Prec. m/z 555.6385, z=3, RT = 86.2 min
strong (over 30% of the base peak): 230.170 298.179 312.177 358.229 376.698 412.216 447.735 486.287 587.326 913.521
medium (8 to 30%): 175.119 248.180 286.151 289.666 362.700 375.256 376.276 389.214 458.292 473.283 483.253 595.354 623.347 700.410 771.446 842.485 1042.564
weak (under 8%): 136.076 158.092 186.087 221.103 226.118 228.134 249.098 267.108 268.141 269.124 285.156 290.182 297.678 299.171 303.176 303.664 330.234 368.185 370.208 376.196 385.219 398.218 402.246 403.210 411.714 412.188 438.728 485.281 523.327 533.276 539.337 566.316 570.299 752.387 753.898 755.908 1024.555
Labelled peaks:
y1 +R: 175.119
y2 +Q: 303.176
y3 +V: 402.246
y4 +A: 473.283
y5 +N: 587.326
y6 +L: 700.410
y7 +A: 771.446
y8 +A: 842.485
y9 +A: 913.521
y10 +E: 1042.564
b1 +(tmt)-Q: 358.229
b2 +Q: 486.287
b3 +H: 623.347
b3++: 312.177
b4 +E: 752.387
b4++: 376.698
b5++ +A: 412.216
b6++ +A: 447.735
b7++ +A: 483.253
y1-NH3: 158.092
y2-NH3: 286.151
y3-NH3: 385.219
y5-NH3: 570.299
y10-H2O: 1024.555
b3-NH3++: 303.664
b4-NH3++: 368.185
b5-H2O++: 403.210
b6-H2O++: 438.728
a1: 330.234
a2: 458.292
a3: 595.354
internal NA: 186.087
internal LN: 228.134
internal HE-H2O: 249.098
internal HE: 267.108
internal NAV: 285.156
internal ALN: 299.171
internal AALN: 370.208
cleaved tag: 230.170
Best match: (tmt)-QQHEAAALNAVQR
Conf.: very strong, 99%
Modifications: a TMT 6/10/11-plex tag on the N-terminus | Calculated monoisotopic mass: 1663.8957 Da | Precursor error: -1.2 ppm | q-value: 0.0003 | Neutral mass: 1663.894 Da | Order taken from the database: none

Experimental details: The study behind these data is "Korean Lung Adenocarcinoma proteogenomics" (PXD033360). Sample species: Homo sapiens. Sample conditions: material: lung tissue; clinical group: never-smoker lung adenocarcinoma without EGFR or ALK alteration; extract: tryptic peptides, high-pH reversed-phase fraction, global proteome; fraction: 20. Proteins were subjected to digestion with trypsin. These are HCD spectra acquired on Q Exactive.